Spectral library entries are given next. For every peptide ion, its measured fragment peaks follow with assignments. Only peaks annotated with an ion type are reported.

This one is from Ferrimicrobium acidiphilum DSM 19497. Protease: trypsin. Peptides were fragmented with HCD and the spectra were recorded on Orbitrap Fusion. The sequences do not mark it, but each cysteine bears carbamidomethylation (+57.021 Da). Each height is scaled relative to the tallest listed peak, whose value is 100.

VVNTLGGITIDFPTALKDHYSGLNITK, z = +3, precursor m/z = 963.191
171.150	5 (a2)
188.103	2 (internal NT-CO)
199.145	4 (b2)
216.098	3 (internal NT)
311.171	2 (internal NTL-H2O)
313.188	4 (b3)
329.182	2 (internal NTL)
396.225	5 (b4-H2O)
414.236	8 (b4)
428.253	3 (internal VNTL)
499.325	4 (a5)
509.310	7 (b5-H2O)
510.299	3 (b5-NH3)
527.320	5 (b5)
624.335	2 (b7-NH3)
641.367	2 (b7)
732.426	2 (y7)
737.422	3 (b8-NH3)
754.453	2 (b8)
829.452	5 (y15^2)
897.152	3 (y25^3)
902.988	11 (y16^2)
957.189	5 (parent-H2O^3)
960.499	9 (y17^2)
1017.043	11 (y18^2)
1032.554	2 (y9)
1058.565	2 (y19-H2O^2)
1067.567	36 (y19^2)
1124.108	9 (y20^2)
1147.574	3 (y10)
1152.619	22 (y21^2)
1172.123	5 (y22-H2O^2)
1181.131	100 (y22^2)
1237.673	22 (y23^2)
1275.663	2 (y11)
1288.193	9 (y24^2)
1336.208	2 (y25-H2O^2)
1345.215	13 (y25^2)
1388.746	2 (y12)
1657.897	7 (y15)
1804.959	2 (y16)
1920.001	2 (y17)
Match confidence: confident, 99%

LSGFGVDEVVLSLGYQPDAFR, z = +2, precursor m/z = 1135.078
543.293	13 (b6-H2O)
605.306	35 (y5)
733.362	18 (y6)
896.429	13 (y7)
904.460	21 (y16^2)
953.448	68 (y8)
1003.511	18 (b10)
1066.533	30 (y9)
1153.567	80 (y10)
1266.650	64 (y11)
1298.692	100 (b13-H2O)
1365.719	50 (y12)
1366.726	52 (y12 isotope)
1708.848	22 (y15)
Match confidence: confident, 99%